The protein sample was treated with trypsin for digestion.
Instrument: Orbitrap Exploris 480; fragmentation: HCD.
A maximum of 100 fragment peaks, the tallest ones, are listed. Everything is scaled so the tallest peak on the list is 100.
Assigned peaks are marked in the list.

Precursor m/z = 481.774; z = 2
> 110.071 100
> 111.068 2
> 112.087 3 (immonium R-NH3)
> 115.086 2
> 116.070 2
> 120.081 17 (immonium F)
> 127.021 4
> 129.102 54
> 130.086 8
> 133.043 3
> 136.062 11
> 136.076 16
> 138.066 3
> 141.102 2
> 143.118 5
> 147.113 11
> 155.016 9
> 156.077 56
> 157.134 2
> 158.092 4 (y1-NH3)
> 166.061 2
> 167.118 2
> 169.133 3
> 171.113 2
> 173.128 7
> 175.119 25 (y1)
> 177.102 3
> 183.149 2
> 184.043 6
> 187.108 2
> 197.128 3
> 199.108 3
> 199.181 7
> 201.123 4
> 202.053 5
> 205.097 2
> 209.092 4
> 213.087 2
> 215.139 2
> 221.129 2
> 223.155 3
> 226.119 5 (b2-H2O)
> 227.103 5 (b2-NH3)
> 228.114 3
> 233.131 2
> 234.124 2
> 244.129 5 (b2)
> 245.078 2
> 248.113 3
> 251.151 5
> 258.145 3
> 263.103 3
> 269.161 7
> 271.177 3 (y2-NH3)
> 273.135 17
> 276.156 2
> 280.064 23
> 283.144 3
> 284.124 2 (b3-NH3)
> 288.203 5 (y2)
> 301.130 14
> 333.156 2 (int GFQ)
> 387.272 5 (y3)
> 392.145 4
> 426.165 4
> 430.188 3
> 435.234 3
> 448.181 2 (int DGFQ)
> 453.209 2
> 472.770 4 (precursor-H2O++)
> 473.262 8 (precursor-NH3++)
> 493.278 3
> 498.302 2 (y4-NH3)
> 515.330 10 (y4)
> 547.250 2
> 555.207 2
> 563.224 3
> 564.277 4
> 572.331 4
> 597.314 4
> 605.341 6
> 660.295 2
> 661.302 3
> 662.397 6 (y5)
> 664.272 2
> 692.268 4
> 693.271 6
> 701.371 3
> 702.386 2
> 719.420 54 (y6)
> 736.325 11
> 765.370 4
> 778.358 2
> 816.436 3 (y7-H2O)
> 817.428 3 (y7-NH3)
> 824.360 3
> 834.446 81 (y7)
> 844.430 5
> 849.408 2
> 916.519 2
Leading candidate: KDGFQVLR, almost certain
Mods: none
Formula: C43H71N13O12
Observed mass: 961.533 Da
Order not shown by the fragments: none